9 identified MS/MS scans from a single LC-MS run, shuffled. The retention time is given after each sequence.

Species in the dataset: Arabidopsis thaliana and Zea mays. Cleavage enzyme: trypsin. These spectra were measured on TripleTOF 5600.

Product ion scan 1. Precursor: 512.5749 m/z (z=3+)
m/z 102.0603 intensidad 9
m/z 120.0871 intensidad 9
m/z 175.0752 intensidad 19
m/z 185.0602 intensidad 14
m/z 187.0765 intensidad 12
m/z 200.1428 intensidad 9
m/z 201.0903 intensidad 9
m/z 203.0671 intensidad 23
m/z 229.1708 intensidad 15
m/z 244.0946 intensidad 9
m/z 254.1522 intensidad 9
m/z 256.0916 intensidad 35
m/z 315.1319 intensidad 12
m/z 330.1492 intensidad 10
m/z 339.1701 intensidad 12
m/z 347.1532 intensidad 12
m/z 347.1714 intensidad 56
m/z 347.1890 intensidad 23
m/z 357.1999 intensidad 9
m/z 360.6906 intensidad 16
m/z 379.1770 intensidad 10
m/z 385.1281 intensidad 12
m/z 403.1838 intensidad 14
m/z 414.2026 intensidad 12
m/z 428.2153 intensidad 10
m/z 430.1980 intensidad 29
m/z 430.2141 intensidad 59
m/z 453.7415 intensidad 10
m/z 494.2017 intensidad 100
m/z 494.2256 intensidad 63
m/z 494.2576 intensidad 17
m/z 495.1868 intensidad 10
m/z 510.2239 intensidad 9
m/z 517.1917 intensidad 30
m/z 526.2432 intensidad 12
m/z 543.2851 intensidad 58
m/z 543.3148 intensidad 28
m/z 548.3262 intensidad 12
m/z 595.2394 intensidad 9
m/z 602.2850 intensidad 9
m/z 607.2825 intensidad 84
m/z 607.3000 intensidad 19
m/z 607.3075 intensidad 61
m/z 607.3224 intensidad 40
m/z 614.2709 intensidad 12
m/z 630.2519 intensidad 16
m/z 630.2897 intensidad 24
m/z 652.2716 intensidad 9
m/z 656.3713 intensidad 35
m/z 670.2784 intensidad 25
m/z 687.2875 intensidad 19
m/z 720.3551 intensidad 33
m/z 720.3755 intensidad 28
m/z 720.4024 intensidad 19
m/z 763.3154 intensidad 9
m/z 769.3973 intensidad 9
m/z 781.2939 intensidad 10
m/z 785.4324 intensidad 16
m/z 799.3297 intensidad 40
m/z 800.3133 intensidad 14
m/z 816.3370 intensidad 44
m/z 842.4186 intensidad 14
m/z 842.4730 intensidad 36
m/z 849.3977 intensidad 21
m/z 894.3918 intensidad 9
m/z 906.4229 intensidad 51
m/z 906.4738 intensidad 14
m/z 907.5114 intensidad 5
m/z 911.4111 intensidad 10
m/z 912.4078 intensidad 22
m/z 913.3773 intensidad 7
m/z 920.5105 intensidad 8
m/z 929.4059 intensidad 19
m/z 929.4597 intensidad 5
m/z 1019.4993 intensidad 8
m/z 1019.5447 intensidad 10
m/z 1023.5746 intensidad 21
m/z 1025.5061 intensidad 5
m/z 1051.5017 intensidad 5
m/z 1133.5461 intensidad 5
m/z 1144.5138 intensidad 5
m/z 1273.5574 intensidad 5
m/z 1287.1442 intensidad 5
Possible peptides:
* DSAENLGELLM(+15.99)GDR 99%
Matched peaks:
175.0752	a2
185.0602	b2-18
201.0903	internal AE
203.0671	b2
244.0946	internal EN
256.0916	b3-18
315.1319	internal AEN
330.1492	y3-17
347.1714	y3
360.6906	y6^2
385.1281	b4-18
414.2026	internal ENLG
428.2153	internal AENL
430.1980	y4-64
494.2017	y4
517.1917	b5
543.2851	y5-64
602.2850	a6
607.2825	y5
630.2897	b6
656.3713	y6-64
670.2784	b7-17
687.2875	b7
720.3755	y6
799.3297	b8-17
816.3370	b8
849.3977	y7
906.4229	y8
911.4111	b9-18
912.4078	b9-17
929.4059	b9
1019.4993	y9
1025.5061	b10-17
1133.5461	y10
Elution time: 43.1 minutes

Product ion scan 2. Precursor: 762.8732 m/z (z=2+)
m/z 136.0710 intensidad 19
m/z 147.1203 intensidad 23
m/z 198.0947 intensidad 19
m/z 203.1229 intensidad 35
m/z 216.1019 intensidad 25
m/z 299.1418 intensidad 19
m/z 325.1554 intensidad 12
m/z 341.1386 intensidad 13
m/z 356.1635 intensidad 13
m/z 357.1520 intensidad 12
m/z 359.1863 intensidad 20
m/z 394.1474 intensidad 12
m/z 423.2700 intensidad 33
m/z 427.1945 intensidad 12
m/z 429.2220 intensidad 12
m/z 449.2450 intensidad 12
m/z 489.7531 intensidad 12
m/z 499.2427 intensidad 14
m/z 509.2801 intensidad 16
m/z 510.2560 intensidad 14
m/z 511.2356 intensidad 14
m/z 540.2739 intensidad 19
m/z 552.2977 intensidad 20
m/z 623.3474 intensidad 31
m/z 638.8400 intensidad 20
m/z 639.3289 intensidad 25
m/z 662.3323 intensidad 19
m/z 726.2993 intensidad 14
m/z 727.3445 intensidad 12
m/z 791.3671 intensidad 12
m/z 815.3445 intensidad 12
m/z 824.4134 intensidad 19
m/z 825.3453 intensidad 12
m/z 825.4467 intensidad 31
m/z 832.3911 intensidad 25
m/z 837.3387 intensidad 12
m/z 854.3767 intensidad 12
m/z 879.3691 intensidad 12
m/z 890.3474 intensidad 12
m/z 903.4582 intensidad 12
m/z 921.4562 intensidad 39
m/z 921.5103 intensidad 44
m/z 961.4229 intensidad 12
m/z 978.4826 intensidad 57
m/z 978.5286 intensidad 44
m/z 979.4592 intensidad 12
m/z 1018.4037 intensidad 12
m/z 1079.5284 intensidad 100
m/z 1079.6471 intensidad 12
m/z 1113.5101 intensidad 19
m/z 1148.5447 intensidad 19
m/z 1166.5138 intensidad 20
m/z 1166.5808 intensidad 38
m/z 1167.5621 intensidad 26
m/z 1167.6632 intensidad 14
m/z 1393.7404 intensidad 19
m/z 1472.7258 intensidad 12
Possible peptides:
* MVQSTGPSNAEYLK 99%
Matched peaks:
203.1229	a2
216.1019	internal QS
299.1418	internal PSN
356.1635	internal GPSN
359.1863	b3
423.2700	y3
489.7531	y9^2
540.2739	y10^2
552.2977	y4
623.3474	y5
638.8400	y12-18^2
639.3289	y12-17^2
824.4134	y7
903.4582	y8-18
921.4562	y8
978.4826	y9
1079.5284	y10
1148.5447	y11-18
1166.5808	y11
1393.7404	y13
Elution time: 25.3 minutes

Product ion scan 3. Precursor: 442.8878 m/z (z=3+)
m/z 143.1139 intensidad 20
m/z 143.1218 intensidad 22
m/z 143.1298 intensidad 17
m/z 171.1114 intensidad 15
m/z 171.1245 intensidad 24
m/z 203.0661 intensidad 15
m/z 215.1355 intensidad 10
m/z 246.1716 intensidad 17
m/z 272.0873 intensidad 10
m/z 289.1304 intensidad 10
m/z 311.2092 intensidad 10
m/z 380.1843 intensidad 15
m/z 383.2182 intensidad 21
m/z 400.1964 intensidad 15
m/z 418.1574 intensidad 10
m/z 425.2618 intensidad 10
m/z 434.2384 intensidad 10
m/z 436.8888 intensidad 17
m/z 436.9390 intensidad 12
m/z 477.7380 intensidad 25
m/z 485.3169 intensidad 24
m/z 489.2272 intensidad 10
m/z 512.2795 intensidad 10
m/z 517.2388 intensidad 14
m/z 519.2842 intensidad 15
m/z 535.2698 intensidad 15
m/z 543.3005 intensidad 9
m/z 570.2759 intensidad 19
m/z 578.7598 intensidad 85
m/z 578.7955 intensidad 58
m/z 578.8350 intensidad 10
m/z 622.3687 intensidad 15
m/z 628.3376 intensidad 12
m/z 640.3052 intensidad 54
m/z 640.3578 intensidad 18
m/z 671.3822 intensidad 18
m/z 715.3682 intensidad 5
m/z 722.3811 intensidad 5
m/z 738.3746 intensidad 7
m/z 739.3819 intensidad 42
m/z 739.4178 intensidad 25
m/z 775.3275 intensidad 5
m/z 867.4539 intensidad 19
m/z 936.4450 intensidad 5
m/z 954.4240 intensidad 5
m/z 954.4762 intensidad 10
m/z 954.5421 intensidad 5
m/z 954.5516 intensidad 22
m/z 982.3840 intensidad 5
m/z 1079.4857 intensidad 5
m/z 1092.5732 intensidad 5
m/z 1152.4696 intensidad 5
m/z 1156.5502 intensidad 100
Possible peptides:
* GLSDSQVEQHAR 99%
Matched peaks:
143.1218	a2
171.1114	b2
203.0661	internal SD
383.2182	y3
418.1574	internal SDSQ
434.2384	y7^2
436.8888	precursor-18^3
477.7380	y8^2
535.2698	y9^2
570.2759	y10-17^2
578.7598	y10^2
640.3052	y5
722.3811	y6-17
739.3819	y6
867.4539	y7
936.4450	y8-18
954.4762	y8
1156.5502	y10
Elution time: 16.8 minutes

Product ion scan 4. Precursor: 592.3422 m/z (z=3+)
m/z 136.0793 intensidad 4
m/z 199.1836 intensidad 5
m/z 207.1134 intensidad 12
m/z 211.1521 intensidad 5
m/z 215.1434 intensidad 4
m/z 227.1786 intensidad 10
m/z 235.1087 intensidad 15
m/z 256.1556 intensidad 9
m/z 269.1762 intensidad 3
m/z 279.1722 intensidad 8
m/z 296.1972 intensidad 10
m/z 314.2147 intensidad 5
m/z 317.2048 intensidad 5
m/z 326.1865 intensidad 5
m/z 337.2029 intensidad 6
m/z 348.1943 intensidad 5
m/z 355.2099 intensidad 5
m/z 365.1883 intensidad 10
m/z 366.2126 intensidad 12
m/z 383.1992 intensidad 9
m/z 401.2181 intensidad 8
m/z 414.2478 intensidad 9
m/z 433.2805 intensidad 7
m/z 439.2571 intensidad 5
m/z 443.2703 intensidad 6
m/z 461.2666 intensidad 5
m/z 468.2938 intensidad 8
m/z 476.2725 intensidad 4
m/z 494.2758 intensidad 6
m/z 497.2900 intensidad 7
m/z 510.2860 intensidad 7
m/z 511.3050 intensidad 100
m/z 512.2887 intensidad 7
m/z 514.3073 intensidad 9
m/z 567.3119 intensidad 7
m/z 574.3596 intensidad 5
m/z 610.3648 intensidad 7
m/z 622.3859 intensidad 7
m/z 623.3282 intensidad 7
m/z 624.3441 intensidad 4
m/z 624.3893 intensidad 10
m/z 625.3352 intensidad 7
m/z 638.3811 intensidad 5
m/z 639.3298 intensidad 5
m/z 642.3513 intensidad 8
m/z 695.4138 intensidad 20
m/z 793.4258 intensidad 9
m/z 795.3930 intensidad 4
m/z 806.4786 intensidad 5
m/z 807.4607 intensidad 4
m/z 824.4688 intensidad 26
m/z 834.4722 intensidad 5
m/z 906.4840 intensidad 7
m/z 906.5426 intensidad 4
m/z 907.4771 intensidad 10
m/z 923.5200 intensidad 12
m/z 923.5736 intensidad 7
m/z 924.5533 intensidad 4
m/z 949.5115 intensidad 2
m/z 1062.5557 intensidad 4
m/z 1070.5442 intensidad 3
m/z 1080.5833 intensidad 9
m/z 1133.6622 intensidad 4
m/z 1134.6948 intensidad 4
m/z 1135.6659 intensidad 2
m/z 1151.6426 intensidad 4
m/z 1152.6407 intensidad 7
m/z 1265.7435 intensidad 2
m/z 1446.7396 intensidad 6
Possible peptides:
* ELTGIQPLVEALPPAAR 99%
Matched peaks:
215.1434	a2
256.1556	y5^2
317.2048	y3
326.1865	b3-18
383.1992	b4-18
401.2181	b4
414.2478	y4
439.2571	internal PLVE
494.2758	y5-17
510.2860	y10-17^2
511.3050	y5
514.3073	b5
622.3859	y12-18^2
624.3441	b6-18
624.3893	y6
625.3352	b6-17
642.3513	b6
695.4138	y7
806.4786	y8-18
807.4607	y8-17
824.4688	y8
834.4722	b8-18
906.4840	y9-17
923.5200	y9
1062.5557	b10-18
1080.5833	b10
1133.6622	y11
1151.6426	b11
Elution time: 49.8 minutes

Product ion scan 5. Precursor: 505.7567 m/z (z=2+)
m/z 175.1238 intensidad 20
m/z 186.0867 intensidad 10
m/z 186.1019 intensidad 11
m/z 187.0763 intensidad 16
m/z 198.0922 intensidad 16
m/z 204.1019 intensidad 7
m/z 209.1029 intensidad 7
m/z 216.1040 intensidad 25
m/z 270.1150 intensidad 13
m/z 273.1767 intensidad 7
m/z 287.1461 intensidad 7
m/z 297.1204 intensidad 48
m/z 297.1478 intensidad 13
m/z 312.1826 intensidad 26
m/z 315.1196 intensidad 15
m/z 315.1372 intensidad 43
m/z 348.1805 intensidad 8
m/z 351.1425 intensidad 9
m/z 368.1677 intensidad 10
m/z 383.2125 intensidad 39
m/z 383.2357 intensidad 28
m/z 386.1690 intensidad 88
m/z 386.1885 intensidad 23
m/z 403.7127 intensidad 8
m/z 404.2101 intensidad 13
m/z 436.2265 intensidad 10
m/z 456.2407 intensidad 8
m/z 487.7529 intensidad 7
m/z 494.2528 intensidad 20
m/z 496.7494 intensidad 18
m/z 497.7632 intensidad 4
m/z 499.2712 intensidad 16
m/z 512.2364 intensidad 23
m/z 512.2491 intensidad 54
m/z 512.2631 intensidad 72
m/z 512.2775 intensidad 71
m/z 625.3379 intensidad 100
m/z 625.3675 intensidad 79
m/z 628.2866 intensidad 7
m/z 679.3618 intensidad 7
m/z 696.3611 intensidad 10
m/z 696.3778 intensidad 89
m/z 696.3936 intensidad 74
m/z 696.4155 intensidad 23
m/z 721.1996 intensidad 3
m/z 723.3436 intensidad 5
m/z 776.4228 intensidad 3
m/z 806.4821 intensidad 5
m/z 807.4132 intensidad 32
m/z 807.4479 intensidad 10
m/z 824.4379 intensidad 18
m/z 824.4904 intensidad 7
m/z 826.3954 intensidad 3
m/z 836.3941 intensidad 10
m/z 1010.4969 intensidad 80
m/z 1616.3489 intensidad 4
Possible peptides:
* (+42.01)-GSQAIEAHR 99%
Matched peaks:
175.1238	y1
187.0763	b2
209.1029	internal AH
287.1461	a3
297.1204	b3-18
312.1826	y2
315.1372	b3
368.1677	b4-18
383.2125	y3
386.1690	b4
403.7127	y7-18^2
404.2101	y7-17^2
456.2407	y8^2
494.2528	y4-18
496.7494	precursor-18^2
499.2712	b5
512.2631	y4
625.3379	y5
628.2866	b6
679.3618	y6-17
696.3778	y6
807.4132	y7-17
824.4379	y7
836.3941	b8
1010.4969	precursor
Elution time: 16.6 minutes

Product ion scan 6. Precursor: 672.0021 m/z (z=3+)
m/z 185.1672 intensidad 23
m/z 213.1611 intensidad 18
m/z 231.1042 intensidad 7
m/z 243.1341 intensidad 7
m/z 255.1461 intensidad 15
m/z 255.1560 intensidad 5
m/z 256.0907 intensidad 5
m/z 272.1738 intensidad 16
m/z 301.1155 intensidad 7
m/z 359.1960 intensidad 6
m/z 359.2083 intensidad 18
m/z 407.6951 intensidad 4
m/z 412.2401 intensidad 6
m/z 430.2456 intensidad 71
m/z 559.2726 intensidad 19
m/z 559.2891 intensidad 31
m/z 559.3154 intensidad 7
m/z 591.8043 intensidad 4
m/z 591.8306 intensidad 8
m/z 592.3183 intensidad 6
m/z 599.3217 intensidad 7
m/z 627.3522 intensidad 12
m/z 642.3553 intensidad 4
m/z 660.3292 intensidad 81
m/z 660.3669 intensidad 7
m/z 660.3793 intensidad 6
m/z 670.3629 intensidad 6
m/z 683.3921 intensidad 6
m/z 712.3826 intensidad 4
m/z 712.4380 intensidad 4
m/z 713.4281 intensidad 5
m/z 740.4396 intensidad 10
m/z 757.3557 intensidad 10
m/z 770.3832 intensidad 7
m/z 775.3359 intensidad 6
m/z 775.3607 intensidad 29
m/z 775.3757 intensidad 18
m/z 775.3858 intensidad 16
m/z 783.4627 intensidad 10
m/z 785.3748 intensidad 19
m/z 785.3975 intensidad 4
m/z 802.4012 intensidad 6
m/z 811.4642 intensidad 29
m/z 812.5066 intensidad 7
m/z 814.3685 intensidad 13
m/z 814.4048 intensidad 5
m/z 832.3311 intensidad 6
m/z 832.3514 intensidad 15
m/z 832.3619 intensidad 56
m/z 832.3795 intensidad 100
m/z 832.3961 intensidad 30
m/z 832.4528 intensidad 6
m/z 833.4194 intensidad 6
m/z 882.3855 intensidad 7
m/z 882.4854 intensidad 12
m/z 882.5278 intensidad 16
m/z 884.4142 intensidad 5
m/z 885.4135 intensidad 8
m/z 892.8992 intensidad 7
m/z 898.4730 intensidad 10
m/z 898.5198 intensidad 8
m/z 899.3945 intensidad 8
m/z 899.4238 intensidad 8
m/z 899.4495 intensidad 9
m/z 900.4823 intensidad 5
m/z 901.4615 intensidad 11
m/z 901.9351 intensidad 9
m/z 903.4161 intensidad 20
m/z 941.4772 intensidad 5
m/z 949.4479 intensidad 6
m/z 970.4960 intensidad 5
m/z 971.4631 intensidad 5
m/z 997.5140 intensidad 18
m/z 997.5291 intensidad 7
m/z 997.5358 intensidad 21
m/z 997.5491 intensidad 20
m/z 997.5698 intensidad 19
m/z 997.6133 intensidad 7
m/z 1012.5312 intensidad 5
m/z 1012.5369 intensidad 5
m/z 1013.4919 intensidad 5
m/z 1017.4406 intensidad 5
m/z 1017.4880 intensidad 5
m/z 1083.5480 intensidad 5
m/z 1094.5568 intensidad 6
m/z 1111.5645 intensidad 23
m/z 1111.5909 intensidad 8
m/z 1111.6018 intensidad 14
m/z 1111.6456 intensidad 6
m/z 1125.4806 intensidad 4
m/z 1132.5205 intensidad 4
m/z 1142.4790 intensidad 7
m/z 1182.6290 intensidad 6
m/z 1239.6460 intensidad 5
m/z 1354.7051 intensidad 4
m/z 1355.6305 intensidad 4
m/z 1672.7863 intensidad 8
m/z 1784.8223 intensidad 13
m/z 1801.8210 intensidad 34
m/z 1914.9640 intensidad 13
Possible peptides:
* VLEERLAADNAGDTEASPR 99%
Matched peaks:
185.1672	a2
213.1611	b2
243.1341	internal LE
255.1461	y2-17
272.1738	y2
301.1155	internal ADN
359.2083	y3
407.6951	y8-18^2
412.2401	y4-18
430.2456	y4
559.2891	y5
591.8043	b11^2
627.3522	b5
660.3292	y6
712.4380	a6
740.4396	b6
757.3557	y7-18
775.3607	y7
811.4642	b7
814.3685	y8-18
832.3795	y8
882.4854	b8
885.4135	y9-18
892.8992	y17-17^2
903.4161	y9
949.4479	y18-17^2
997.5291	b9
1017.4406	y10
1094.5568	b10-17
1111.5645	b10
1132.5205	y11
1182.6290	b11
1239.6460	b12
1354.7051	b13
1672.7863	y16
1784.8223	y17-17
1801.8210	y17
1914.9640	y18
Elution time: 24.6 minutes

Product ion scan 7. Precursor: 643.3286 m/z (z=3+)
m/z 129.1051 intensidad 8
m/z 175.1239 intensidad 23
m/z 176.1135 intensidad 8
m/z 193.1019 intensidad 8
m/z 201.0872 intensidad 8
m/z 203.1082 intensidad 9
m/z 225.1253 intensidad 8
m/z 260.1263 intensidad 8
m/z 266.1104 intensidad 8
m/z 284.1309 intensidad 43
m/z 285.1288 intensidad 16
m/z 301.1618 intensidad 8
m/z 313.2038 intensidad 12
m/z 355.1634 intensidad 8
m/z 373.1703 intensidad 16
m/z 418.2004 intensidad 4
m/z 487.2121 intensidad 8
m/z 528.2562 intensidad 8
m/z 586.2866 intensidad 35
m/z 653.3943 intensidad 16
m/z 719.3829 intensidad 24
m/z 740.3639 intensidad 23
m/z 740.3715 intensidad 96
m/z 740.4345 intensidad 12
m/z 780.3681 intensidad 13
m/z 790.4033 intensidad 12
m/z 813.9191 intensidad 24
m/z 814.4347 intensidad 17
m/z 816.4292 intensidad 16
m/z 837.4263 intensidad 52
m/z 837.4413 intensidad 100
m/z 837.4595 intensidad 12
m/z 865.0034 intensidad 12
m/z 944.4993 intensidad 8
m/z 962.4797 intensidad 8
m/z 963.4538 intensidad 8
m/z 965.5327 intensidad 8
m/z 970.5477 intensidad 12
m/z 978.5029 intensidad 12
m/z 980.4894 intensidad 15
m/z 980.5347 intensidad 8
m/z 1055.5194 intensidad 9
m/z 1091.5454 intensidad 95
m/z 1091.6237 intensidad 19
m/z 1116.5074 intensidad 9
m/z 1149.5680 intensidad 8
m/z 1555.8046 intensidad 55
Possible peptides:
* (+42.01)-ASTAYSRPSKPPGPAAGDR 99%
Matched peaks:
175.1239	y1
201.0872	b2
260.1263	internal STA
284.1309	b3-18
285.1288	y6-17^2
355.1634	b4-18
373.1703	b4
418.2004	y4
586.2866	y6
740.3715	y8
813.9191	y16^2
814.4347	y16^2 isotope
837.4263	y9
963.4538	b9
965.5327	y10
1091.5454	b10
1149.5680	y12
1555.8046	y15
Elution time: 21.1 minutes

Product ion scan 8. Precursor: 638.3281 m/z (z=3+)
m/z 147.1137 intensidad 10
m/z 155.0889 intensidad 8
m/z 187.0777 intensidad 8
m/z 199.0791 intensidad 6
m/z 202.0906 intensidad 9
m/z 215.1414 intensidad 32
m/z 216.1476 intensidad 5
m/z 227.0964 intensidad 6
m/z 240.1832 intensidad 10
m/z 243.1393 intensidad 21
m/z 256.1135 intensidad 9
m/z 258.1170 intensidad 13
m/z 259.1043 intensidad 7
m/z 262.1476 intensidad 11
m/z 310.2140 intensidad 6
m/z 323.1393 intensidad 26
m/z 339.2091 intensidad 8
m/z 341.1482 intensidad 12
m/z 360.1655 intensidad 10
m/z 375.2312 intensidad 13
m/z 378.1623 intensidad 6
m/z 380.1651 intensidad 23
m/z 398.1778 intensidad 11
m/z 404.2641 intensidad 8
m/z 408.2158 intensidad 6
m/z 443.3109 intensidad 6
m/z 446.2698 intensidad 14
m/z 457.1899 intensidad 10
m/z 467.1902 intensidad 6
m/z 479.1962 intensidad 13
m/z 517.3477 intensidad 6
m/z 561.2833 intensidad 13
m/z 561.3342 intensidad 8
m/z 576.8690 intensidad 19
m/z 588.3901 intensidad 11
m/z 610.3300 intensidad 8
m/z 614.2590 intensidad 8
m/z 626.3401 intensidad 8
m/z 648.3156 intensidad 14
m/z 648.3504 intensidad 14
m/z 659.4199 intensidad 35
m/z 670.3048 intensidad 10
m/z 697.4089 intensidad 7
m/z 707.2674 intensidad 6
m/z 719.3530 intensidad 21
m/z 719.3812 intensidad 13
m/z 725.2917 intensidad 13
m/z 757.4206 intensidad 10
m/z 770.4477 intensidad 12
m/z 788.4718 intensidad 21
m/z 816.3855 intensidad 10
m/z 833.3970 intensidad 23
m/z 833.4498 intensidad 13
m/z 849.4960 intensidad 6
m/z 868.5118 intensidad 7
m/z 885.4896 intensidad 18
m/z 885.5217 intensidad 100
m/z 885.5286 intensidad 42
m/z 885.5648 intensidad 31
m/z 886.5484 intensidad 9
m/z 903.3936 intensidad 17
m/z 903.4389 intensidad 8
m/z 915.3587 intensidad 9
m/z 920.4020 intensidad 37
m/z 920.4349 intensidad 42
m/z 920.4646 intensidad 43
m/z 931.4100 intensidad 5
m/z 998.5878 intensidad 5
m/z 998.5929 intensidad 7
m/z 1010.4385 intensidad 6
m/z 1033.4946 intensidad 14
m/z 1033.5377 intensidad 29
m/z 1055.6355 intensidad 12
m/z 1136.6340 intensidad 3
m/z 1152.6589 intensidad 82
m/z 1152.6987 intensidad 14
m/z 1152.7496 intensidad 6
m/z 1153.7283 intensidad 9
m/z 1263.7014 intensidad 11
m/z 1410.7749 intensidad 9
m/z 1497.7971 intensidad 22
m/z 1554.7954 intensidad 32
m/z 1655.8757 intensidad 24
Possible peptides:
* EGATGSEEPGLPEAALTRK 99%
Matched peaks:
147.1137	y1
187.0777	b2
258.1170	b3
341.1482	b4-18
398.1778	b5-18
404.2641	y3
517.3477	y4
588.3901	y5
614.2590	b7-18
659.4199	y6
770.4477	y7-18
788.4718	y7
868.5118	y8-17
885.5217	y8
915.3587	b10
998.5929	y9
1010.4385	b11-18
1055.6355	y10
1152.6589	y11
1263.7014	y12-18
1410.7749	y13
1497.7971	y14
1554.7954	y15
1655.8757	y16
Elution time: 30.1 minutes

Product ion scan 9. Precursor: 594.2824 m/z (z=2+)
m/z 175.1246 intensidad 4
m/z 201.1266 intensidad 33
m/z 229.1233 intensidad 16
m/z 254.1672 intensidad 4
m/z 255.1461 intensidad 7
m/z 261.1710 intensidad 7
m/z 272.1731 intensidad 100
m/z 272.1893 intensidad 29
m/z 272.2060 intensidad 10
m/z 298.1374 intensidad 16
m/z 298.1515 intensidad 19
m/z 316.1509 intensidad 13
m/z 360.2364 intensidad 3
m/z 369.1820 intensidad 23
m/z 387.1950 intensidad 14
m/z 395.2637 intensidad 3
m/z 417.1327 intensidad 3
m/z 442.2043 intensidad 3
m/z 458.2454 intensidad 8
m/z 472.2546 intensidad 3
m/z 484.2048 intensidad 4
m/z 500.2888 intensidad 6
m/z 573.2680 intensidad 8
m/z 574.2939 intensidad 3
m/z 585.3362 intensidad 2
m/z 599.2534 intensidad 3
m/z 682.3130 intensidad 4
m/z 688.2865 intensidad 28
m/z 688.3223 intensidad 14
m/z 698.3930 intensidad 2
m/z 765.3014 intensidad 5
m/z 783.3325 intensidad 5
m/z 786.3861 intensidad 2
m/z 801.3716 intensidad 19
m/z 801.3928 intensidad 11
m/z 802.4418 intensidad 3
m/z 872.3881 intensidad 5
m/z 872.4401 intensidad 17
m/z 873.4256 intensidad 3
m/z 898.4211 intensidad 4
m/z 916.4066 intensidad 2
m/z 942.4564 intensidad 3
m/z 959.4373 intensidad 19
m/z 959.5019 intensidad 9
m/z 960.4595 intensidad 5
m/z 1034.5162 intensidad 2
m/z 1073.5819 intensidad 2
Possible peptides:
* DLSAIDDADPR 99%
Matched peaks:
175.1246	y1
201.1266	a2
229.1233	b2
254.1672	y2-18
255.1461	y2-17
272.1731	y2
298.1374	b3-18
316.1509	b3
369.1820	b4-18
387.1950	b4
417.1327	internal DDAD
458.2454	y4
500.2888	b5
573.2680	y5
688.2865	y6
783.3325	b8-18
801.3716	b8
801.3928	y7
872.3881	y8
898.4211	b9-18
916.4066	b9
942.4564	y9-17
959.4373	y9
Elution time: 28.7 minutes